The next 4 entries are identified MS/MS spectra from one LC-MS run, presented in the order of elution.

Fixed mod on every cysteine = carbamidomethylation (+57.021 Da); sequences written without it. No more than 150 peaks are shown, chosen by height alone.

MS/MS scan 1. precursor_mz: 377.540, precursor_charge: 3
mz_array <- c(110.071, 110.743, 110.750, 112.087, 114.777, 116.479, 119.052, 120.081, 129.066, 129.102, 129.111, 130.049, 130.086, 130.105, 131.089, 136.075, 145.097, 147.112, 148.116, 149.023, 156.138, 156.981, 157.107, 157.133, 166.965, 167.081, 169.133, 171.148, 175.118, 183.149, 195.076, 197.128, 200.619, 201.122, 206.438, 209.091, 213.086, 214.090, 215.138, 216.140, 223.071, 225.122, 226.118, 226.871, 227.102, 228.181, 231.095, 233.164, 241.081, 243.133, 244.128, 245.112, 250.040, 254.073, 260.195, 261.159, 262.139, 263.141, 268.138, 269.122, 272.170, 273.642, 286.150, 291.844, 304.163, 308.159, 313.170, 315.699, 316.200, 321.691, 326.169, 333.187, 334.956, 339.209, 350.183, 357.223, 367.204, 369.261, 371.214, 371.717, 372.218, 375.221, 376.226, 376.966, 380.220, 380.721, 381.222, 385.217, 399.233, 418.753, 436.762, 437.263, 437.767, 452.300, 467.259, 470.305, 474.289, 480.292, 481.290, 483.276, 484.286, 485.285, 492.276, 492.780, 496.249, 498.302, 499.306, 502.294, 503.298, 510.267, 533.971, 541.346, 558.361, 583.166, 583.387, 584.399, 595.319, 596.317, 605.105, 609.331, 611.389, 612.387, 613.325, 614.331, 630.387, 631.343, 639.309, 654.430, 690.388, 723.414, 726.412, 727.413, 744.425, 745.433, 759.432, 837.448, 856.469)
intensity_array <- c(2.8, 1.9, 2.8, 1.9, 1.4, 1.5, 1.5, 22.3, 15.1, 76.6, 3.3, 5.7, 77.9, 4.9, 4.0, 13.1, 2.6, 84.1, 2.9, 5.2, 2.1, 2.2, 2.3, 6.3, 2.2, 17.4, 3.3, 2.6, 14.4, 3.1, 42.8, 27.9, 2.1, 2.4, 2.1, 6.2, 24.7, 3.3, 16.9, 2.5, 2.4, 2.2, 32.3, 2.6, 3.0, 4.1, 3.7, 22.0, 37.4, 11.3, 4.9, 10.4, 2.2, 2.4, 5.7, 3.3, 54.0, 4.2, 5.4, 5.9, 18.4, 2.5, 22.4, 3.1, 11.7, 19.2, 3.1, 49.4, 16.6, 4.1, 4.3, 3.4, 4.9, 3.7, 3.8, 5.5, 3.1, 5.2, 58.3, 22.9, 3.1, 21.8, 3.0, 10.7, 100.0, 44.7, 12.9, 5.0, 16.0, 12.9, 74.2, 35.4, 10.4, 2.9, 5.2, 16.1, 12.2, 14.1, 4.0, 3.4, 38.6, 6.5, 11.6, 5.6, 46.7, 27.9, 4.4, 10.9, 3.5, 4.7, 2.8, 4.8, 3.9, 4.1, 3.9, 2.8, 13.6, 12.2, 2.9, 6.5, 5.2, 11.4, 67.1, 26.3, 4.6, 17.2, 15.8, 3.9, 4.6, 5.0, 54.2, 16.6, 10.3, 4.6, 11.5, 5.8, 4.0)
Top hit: [+42.0106]-SELERVLDK
Probability correct: 99%
Runners-up: none found
Modified residues: acetylation on the N-terminus | From protein: Sperm microtubule associated protein 2 (SPMAP2, Q9P2T0) | Species: Homo sapiens | Observed mass: 1129.598 Da
Peak labels: Imm-R-NH3 (112.087); y1-H2O (129.102); Imm-R (129.111); b1 (130.049); y1-NH3 (130.086); y1-NH3 isotope (131.089); y1 (147.112); y1 isotope (148.116); internal EL-CO (215.138); internal EL-CO isotope (216.140); internal EL-H2O (225.122); a2 (231.095); b2-H2O (241.081); internal EL (243.133); y2-H2O (244.128); y2-NH3 (245.112); y2 (262.139); y2 isotope (263.141); internal ER-H2O (268.138); internal ER (286.150); y5++ (315.699); y5++ isotope (316.200); internal RVL (369.261); y6-H2O++ (371.214); y6-H2O++ isotope (371.717); y6-H2O++ 2nd isotope (372.218); y3 (375.221); y3 isotope (376.226); y6++ (380.220); y6++ isotope (380.721); internal LER-H2O (381.222); internal ERV (385.217); internal LER (399.233); y7++ (436.762); y7++ isotope (437.263); y7++ 2nd isotope (437.767); y4 (474.289); internal RVLD (484.286); internal RVLD isotope (485.285); y8-H2O++ (492.276); y8-H2O++ isotope (492.780); internal LERV (498.302); internal LERV isotope (499.306); y5 (630.387); b5-H2O (639.309); y6 (759.432)

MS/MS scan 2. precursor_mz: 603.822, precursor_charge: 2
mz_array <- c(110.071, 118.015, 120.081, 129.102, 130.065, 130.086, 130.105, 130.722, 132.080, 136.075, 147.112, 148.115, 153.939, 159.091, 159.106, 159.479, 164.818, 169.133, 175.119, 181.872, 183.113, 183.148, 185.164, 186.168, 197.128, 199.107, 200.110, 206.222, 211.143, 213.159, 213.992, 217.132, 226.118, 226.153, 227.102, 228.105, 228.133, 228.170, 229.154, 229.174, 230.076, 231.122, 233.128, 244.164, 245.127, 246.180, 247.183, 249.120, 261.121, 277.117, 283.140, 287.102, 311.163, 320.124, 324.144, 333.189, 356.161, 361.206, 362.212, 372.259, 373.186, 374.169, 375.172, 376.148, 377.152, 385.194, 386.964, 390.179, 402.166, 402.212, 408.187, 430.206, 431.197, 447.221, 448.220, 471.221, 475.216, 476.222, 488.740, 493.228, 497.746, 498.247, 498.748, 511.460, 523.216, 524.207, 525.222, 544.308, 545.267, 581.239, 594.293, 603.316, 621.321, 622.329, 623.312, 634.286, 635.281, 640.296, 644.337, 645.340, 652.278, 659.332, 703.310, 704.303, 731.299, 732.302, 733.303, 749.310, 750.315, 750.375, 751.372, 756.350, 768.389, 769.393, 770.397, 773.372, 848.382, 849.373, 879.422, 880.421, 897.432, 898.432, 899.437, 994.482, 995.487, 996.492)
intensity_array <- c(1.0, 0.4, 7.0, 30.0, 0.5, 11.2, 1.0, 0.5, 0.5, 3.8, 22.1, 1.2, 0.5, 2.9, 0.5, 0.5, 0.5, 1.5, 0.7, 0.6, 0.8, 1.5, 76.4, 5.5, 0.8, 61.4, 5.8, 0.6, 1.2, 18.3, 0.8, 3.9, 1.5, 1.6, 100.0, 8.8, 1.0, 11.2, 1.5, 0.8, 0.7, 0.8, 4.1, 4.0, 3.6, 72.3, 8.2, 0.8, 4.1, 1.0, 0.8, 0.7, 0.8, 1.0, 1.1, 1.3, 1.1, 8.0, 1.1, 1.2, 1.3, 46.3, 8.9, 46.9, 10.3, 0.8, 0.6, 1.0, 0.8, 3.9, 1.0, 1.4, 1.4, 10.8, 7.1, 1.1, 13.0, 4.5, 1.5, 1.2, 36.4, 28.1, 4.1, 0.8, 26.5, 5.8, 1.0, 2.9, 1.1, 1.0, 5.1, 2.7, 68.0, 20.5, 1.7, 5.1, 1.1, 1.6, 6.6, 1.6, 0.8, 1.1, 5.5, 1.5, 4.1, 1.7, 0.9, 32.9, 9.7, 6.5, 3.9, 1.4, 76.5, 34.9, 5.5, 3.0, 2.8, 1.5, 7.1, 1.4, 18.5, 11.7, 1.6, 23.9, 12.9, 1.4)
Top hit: VLPEFPYDVK
Probability correct: 99%
Runners-up: none found
Modified residues: none | From protein: Sterile alpha motif domain-containing protein 3 (SAMD3, Q8N6K7) | Species: Homo sapiens | Observed mass: 1205.629 Da
Peak labels: Imm-F (120.081); y1-H2O (129.102); y1-NH3 (130.086); y1-H2O isotope (130.105); Imm-Y (136.075); y1 (147.112); y1 isotope (148.115); internal LP-CO (183.148); a2 (185.164); a2 isotope (186.168); internal PE-CO (199.107); internal PE-CO isotope (200.110); internal LP (211.143); b2 (213.159); internal FP-CO (217.132); internal PE (227.102); internal PE isotope (228.105); y2-H2O (228.170); y2-NH3 (229.154); y2-H2O isotope (229.174); internal PY-CO (233.128); internal FP (245.127); y2 (246.180); y2 isotope (247.183); internal EF-CO (249.120); internal PY (261.121); internal EF (277.117); y5++ (311.163); internal PEF-H2O (356.161); y3 (361.206); y3 isotope (362.212); internal PEF (374.169); internal PEF isotope (375.172); internal PYD (376.148); internal PYD isotope (377.152); internal FPY (408.187); internal PEFP (471.221); internal PYDV (475.216); internal PYDV isotope (476.222); y8-H2O++ (488.740); y8++ (497.746); y8++ isotope (498.247); y8++ 2nd isotope (498.748); internal FPYD (523.216); y5 (621.321); y5 isotope (622.329); internal PEFPY (634.286); internal PEFPYD (749.310); internal PEFPYD isotope (750.315); y6-H2O (750.375); y6-H2O isotope (751.372); y6 (768.389); y6 isotope (769.393); y6 2nd isotope (770.397); y7-H2O (879.422); y7-H2O isotope (880.421); y7 (897.432); y7 isotope (898.432); y7 2nd isotope (899.437); y8 (994.482); y8 isotope (995.487); y8 2nd isotope (996.492)

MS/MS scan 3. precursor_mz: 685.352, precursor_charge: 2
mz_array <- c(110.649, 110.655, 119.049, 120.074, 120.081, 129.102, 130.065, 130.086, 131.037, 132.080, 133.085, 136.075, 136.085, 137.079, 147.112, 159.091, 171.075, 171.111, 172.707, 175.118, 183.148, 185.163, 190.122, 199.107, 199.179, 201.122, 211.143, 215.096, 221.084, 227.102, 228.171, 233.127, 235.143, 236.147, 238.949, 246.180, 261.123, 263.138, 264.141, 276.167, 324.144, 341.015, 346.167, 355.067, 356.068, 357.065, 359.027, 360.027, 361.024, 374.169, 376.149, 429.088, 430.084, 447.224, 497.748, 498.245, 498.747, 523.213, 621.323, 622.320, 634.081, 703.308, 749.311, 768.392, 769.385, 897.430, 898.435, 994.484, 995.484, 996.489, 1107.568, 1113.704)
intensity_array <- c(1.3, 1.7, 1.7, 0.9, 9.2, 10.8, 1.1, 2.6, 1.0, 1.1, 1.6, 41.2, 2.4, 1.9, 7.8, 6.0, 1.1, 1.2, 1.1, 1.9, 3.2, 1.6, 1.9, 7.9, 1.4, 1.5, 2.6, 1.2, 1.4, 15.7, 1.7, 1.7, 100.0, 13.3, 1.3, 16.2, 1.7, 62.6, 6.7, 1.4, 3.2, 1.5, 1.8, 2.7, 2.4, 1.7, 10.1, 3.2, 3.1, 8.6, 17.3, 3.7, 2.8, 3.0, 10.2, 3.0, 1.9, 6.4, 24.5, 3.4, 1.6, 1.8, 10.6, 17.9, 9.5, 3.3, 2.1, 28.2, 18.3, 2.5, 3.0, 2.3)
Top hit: YVLPEFPYDVK
Probability correct: 99%
Runners-up: none found
Modified residues: none | From protein: Sterile alpha motif domain-containing protein 3 (SAMD3, Q8N6K7) | Species: Homo sapiens | Observed mass: 1368.689 Da
Peak labels: Imm-F (120.081); y1-H2O (129.102); y1-NH3 (130.086); Imm-Y (136.075); Imm-Y isotope (137.079); y1 (147.112); internal LP-CO (183.148); internal PE-CO (199.107); internal LP (211.143); internal PE (227.102); y2-H2O (228.171); internal PY-CO (233.127); a2 (235.143); a2 isotope (236.147); y2 (246.180); internal PY (261.123); b2 (263.138); b2 isotope (264.141); internal PEF (374.169); internal PYD (376.149); y8++ (497.748); y8++ isotope (498.245); y8++ 2nd isotope (498.747); internal FPYD (523.213); y5 (621.323); internal PEFPYD (749.311); y6 (768.392); y7 (897.430); y7 isotope (898.435); y8 (994.484); y8 isotope (995.484); y8 2nd isotope (996.489); y9 (1107.568)

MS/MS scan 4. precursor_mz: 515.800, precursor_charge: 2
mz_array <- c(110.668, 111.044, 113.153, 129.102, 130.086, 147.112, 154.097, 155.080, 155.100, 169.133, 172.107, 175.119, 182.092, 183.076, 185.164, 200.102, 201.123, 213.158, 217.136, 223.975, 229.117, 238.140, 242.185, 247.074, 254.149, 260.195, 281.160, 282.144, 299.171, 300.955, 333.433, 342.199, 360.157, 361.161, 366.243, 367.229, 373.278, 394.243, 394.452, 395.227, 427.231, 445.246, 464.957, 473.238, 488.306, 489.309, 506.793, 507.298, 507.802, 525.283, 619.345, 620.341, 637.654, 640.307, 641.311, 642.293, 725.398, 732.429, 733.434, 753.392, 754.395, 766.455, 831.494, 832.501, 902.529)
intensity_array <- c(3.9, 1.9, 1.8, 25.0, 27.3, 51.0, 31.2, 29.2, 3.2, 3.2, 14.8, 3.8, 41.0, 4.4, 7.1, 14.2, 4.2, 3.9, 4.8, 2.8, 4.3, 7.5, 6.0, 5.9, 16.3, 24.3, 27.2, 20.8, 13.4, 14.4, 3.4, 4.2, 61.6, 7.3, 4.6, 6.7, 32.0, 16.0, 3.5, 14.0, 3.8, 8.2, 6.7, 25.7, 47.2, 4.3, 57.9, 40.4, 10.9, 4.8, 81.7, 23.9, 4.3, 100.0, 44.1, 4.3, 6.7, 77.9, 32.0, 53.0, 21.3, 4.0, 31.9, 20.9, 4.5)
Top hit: QAVLMDLIK
Probability correct: 99%
Runners-up: none found
Modified residues: none | From protein: Sterile alpha motif domain-containing protein 3 (SAMD3, Q8N6K7) | Species: Homo sapiens | Observed mass: 1029.585 Da
Peak labels: y1-H2O (129.102); y1-NH3 (130.086); y1 (147.112); a2 (172.107); b2-H2O (182.092); b2-NH3 (183.076); internal VL-CO (185.164); b2 (200.102); internal DL-CO (201.123); internal VL (213.158); internal DL (229.117); y2-H2O (242.185); internal MD (247.074); y2 (260.195); b3-H2O (281.160); b3-NH3 (282.144); b3 (299.171); internal DLI (342.199); internal LMD (360.157); internal LMD isotope (361.161); y3 (373.278); b4-H2O (394.243); b4-NH3 (395.227); internal LMDL (473.238); y4 (488.306); y4 isotope (489.309); precursor-H2O++ (506.793); precursor-H2O++ isotope (507.298); precursor-H2O++ 2nd isotope (507.802); b5-H2O (525.283); y5 (619.345); b6-H2O (640.307); b6-H2O isotope (641.311); y6 (732.429); y6 isotope (733.434); b7-H2O (753.392); b7-H2O isotope (754.395); y7 (831.494); y7 isotope (832.501); y8 (902.529)

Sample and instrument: The analysed material came from Homo sapiens. Spectra were acquired by HCD fragmentation.